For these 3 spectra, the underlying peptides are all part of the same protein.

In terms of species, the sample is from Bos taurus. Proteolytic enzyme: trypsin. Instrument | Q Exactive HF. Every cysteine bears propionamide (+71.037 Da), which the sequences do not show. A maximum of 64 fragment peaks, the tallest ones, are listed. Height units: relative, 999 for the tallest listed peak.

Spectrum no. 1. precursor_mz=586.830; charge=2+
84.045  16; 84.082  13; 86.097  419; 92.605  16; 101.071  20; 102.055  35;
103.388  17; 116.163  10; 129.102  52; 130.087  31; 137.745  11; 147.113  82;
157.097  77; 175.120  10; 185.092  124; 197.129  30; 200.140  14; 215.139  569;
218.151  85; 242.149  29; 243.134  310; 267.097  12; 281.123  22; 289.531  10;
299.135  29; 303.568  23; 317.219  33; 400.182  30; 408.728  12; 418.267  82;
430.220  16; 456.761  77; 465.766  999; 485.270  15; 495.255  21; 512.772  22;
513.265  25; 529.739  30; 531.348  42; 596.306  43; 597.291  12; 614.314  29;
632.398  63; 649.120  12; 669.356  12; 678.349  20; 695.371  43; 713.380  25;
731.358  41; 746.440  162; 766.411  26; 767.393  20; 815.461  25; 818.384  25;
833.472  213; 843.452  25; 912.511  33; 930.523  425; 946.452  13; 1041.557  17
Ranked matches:
1. LEPSNTLTVAK - 0.99
Ion assignments: 147.113 is y1, 218.151 is y2, 317.219 is y3, 418.267 is y4, 531.348 is y5, 632.398 is y6, 746.440 is y7, 833.472 is y8, 930.523 is y9, 465.766 is y9++, 243.134 is b2, 129.102 is y1-H2O, 130.087 is y1-NH3, 200.140 is y2-H2O, 815.461 is y8-H2O, 408.728 is y8-NH3++, 912.511 is y9-H2O, 456.761 is y9-H2O++, 1041.557 is y10-H2O, 215.139 is a2, 157.097 is int(PS-CO), 185.092 is int(PS), 281.123 is int(PSN-H2O), 299.135 is int(PSN), 400.182 is int(PSNT), 513.265 is int(PSNTL), 614.314 is int(PSNTLT), 84.045 is imm E-H2O, 84.082 is imm K-NH3, 86.097 is imm L/I, 102.055 is imm E

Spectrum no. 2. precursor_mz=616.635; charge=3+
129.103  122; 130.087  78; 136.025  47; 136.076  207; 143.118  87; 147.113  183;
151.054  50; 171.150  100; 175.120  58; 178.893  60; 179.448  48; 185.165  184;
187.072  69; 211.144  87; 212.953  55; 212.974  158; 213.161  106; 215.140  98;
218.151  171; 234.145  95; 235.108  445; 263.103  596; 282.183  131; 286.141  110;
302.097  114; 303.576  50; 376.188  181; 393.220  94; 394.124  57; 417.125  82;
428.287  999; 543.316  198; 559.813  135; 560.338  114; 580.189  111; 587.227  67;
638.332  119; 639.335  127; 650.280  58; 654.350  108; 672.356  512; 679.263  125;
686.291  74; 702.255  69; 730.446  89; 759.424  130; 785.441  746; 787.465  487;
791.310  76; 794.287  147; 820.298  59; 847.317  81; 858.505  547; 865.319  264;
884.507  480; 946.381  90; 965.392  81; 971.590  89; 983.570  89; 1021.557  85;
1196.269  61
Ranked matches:
1. YDDGEVDAVVLEDPLAK - 0.99
Ion assignments: 147.113 is y1, 218.151 is y2, 428.287 is y4, 543.316 is y5, 672.356 is y6, 785.441 is y7, 393.220 is y7++, 884.507 is y8, 983.570 is y9, 394.124 is b3, 580.189 is b5, 679.263 is b6, 794.287 is b7, 865.319 is b8, 129.103 is y1-H2O, 130.087 is y1-NH3, 654.350 is y6-H2O, 847.317 is b8-H2O, 946.381 is b9-H2O, 185.165 is int(VL-CO), 187.072 is int(GE), 211.144 is int(PL), 213.161 is int(VL), 282.183 is int(PLA), 286.141 is int(GEV), 302.097 is int(DGE), 417.125 is int(DDGE), 136.076 is imm Y
Likely co-fragmented peptide: DFLAGGIAAAISK, charge 2, m/z 617.35; its peaks: 234.145 is y2, 263.103 is b2, 376.188 is b3, 560.338 is y6, 730.446 is y8, 787.465 is y9, 858.505 is y10, 971.590 is y11

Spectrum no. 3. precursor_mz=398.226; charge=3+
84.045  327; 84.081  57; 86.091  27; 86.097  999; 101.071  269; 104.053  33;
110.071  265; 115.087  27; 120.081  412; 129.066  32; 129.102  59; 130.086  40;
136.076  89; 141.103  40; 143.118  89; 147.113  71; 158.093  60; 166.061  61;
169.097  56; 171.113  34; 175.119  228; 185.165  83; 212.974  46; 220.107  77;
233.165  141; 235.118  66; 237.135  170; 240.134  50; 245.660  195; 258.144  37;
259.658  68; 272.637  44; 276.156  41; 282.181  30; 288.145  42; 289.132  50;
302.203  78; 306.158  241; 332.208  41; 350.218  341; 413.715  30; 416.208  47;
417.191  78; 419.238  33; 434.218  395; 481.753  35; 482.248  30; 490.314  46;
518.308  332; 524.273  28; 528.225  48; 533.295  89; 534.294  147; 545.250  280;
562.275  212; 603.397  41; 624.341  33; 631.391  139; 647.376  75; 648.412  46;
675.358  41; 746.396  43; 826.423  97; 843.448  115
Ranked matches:
1. LVHPALQQMR - 0.99
Ion assignments: 175.119 is y1, 306.158 is y2, 434.218 is y3, 562.275 is y4, 675.358 is y5, 746.396 is y6, 843.448 is y7, 350.218 is b3, 518.308 is b5, 259.658 is b5++, 631.391 is b6, 158.093 is y1-NH3, 289.132 is y2-NH3, 416.208 is y3-H2O, 417.191 is y3-NH3, 545.250 is y4-NH3, 826.423 is y7-NH3, 413.715 is y7-NH3++, 482.248 is y8-NH3++, 332.208 is b3-H2O, 185.165 is a2, 490.314 is a5, 603.397 is a6, 141.103 is int(PA-CO), 169.097 is int(PA), 235.118 is int(HP), 237.135 is int(VH), 282.181 is int(PAL), 419.238 is int(HPAL), 84.045 is imm Q-NH3, 86.097 is imm L/I, 101.071 is imm Q, 104.053 is imm M, 110.071 is imm H

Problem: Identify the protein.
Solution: Amine oxidase (AOC1, Q3MHQ1).

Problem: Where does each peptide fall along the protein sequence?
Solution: LEPSNTLTVAK (61-71), YDDGEVDAVVLEDPLAK (258-274), LVHPALQQMR (552-561).

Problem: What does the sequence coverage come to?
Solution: 5%, that is 38 of 755 residues.